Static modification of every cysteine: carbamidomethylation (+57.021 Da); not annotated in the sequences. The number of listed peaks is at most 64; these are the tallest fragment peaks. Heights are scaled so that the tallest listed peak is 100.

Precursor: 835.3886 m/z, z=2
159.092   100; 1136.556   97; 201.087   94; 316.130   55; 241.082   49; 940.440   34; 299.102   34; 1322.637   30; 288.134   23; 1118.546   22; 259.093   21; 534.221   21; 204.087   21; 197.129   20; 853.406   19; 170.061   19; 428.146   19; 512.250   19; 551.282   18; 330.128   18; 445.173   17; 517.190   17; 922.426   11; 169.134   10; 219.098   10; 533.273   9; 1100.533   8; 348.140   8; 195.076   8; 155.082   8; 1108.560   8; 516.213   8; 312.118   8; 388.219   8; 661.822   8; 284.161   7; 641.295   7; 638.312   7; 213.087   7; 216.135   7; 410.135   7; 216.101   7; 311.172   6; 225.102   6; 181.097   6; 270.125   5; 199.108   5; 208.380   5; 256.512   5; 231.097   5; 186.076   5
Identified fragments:
* 159.092 = imm W
* 169.134 = int PV-CO
* 197.129 = int PV
* 199.108 = b2-NH3
* 201.087 = y2-H2O
* 216.135 = b2
* 219.098 = y2
* 231.097 = int EE-CO
* 241.082 = int EE-H2O
* 259.093 = int EE
* 284.161 = int SPV
* 288.134 = int WE-CO
* 316.130 = int WE
* 330.128 = y3-H2O
* 348.140 = y3
* 388.219 = b4
* 445.173 = int WEE
* 512.250 = int PVWE
* 516.213 = y4-H2O
* 533.273 = b5-H2O
* 534.221 = y4
* 551.282 = b5
* 638.312 = b6
* 641.295 = int PVWEE
* 661.822 = b12(2+)
* 853.406 = b8
* 922.426 = b9-H2O
* 940.440 = b9
* 1108.560 = a11
* 1118.546 = b11-H2O
* 1136.556 = b11
* 1322.637 = b12
Candidates:
  SKATYSTNSPVWEEA (confidence 0.99)
Monoisotopic mass: 1668.7631 Da
Precursor mass error: -0.3 ppm
Cleavages seen: 9 of 14
Source protein: Extended synaptotagmin-1 (Esyt1, Q3U7R1)
Measured neutral mass: 1668.763 Da
Order not shown by the fragments: S1-K2, A3-T4, T7-N8, P10-V11, E14-A15

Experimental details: Undigested sample; no protease applied. Data acquired on Q Exactive.